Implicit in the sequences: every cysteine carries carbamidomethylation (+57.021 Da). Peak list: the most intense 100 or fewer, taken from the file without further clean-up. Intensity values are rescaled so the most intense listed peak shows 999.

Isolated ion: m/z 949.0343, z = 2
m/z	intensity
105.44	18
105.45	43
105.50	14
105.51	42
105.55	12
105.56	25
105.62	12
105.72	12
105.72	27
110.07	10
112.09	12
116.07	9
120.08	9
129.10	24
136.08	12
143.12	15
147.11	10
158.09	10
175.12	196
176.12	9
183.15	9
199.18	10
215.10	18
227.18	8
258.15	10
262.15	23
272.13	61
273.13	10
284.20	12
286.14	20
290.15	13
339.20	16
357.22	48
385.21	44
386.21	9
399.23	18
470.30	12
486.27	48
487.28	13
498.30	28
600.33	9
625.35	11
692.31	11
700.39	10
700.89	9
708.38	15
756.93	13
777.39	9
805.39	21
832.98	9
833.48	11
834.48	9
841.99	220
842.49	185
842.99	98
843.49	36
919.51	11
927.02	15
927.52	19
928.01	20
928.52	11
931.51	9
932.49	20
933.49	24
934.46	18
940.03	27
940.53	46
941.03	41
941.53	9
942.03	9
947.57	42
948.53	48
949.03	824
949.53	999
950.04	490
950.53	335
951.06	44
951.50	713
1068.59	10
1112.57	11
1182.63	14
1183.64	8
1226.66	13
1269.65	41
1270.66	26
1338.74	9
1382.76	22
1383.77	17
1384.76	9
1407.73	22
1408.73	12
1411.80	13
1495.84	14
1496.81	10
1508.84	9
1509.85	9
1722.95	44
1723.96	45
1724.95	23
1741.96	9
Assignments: 175.12 -> y(1), 290.15 -> y(2), 486.27 -> y(4), 600.33 -> y(10)(2+), 700.39 -> y(12)(2+), 756.93 -> y(13)(2+), 841.99 -> y(15)(2+), 215.10 -> b(2), 272.13 -> b(3), 385.21 -> b(4), 498.30 -> b(5), 1411.80 -> b(13), 1722.95 -> b(16), 158.09 -> y(1)-NH3, 625.35 -> y(5)-NH3, 1068.59 -> y(9)-NH3, 1182.63 -> y(10)-NH3, 1269.65 -> y(11)-NH3, 1382.76 -> y(12)-NH3, 1495.84 -> y(13)-NH3, 832.98 -> y(15)-H2O(2+), 833.48 -> y(15)-NH3(2+), 357.22 -> a(4), 470.30 -> a(5), 940.03 -> precursor-H2O(2+), 940.53 -> precursor-NH3(2+), 949.03 -> precursor(2+), 284.20 -> int GII, 286.14 -> int DGI, 399.23 -> int DGII, 112.09 -> R-NH3 immonium, 176.12 -> y(1)+i, 273.13 -> b(3)+i, 386.21 -> b(4)+i, 487.28 -> y(4)+i, 700.89 -> y(12)(2+)+i, 842.49 -> y(15)(2+)+i, 842.99 -> y(15)(2+)+2i, 843.49 -> y(15)(2+)+3i, 941.03 -> precursor-NH3(2+)+i, 941.53 -> precursor-NH3(2+)+2i, 942.03 -> precursor-NH3(2+)+3i, 949.53 -> precursor(2+)+i, 950.04 -> precursor(2+)+2i, 950.53 -> precursor(2+)+3i, 1183.64 -> y(10)-NH3+i, 1270.66 -> y(11)-NH3+i, 1383.77 -> y(12)-NH3+i, 1384.76 -> y(12)-NH3+2i, 1723.96 -> b(16)+i, 1724.95 -> b(16)+2i
ID: VDGIIISNTTIQRPVDR (99%)
Chemical formula: C81H141N25O27
Precursor mass error: +5.9 ppm
Organism: Candida albicans
Precursor neutral mass: 1896.054 Da
Residues the ladder does not order: V1-D2, I6-S7, N8-R13, P14-V15

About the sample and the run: The sample comes from Candida albicans. Conditions of this sample: material: isolated mitochondria; extract: FASP trypsin digest. Proteolysis was carried out with trypsin. Mass spectrometer: LTQ Orbitrap Elite. Fragmentation method: HCD.